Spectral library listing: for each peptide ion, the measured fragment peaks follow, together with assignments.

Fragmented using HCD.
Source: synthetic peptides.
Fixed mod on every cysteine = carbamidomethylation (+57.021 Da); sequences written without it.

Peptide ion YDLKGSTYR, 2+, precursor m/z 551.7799
[120.081,26]|[129.102,433]|[129.114,21] = imm R
[130.086,38]|[136.076,100] = imm Y|[147.113,91]
[158.092,19] = y1-NH3+|[175.120,78] = y1+|[242.186,139] = int. LK
[244.165,28]|[251.104,66] = a2+|[260.197,16]
[276.167,18]|[279.098,293] = b2+|[288.202,19]
[347.679,23] = y6-NH3++|[356.193,194] = y6++|[357.215,15] = int. DLK
[360.686,27]|[392.180,64] = b3+|[395.218,25]
[412.735,992] = y7++|[439.227,32] = y3+|[470.248,245] = y8++
[478.238,23]|[487.760,20]|[497.278,21]
[497.729,26]|[502.263,33] = b4-H2O+|[507.256,69]
[510.254,16]|[512.262,24]|[512.765,28]
[515.260,31]|[519.282,26]|[519.763,95]
[520.273,100] = b4+|[521.261,34]|[521.771,39]
[523.257,35]|[523.370,58]|[526.262,90] = y4+
[529.288,112]|[530.267,43]|[533.763,40]
[534.267,56]|[536.279,15]|[538.269,16]
[542.266,92]|[542.773,293] = precursor-H2O++|[545.270,18]
[545.604,27]|[545.919,23]|[546.282,25]
[547.522,18]|[565.270,18] = y5-H2O+|[583.283,999] = y5+
[711.378,333] = y6+|[715.349,15]|[816.312,17]
[824.463,122] = y7+|[826.434,16]|[928.431,22]
[939.484,45] = y8+
Estimated confidence: confident

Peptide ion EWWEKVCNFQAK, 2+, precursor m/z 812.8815
[129.102,45] = y1-H2O+|[130.065,10]|[130.086,17] = y1-NH3+
[147.113,49] = y1+|[157.061,19]|[159.092,76] = imm W
[187.086,14]|[200.139,14] = y2-H2O+|[218.150,100] = y2+
[240.133,14]|[270.123,16]|[288.134,67] = a2+
[298.118,67] = b2-H2O+|[316.129,185] = b2+|[328.198,10] = y3-H2O+
[329.182,15] = y3-NH3+|[340.187,12]|[346.208,47] = y3+
[444.225,19] = int. WEK|[456.202,19]|[484.198,60] = b3-H2O+
[486.292,53]|[493.277,39] = y4+|[497.760,35] = y8++
[502.208,61] = b3+|[562.283,24] = y9++|[607.320,49] = y5+
[613.241,24] = b4-H2O+|[631.250,61] = b4+|[646.810,23] = y10-NH3++
[655.321,330] = y10++|[704.313,14] = b10++|[731.328,11]
[739.839,28]|[740.330,17]|[748.360,135] = y11++
[759.342,23] = b5+|[767.350,208] = y6+|[794.872,21]
[795.364,38]|[803.877,999] = precursor-H2O++|[840.401,43] = b6-H2O+
[848.407,10]|[858.414,90] = b6+|[866.418,210] = y7+
[994.514,162] = y8+|[1018.448,24] = b7+|[1092.494,11]
[1105.546,11] = y9-H2O+|[1123.554,139] = y9+|[1132.491,16] = b8+
[1279.553,18] = b9+|[1292.607,10] = y10-NH3+|[1309.634,93] = y10+
[1390.597,12] = b10-NH3+|[1407.614,27] = b10+|[1478.646,16] = b11+
Estimated confidence: confident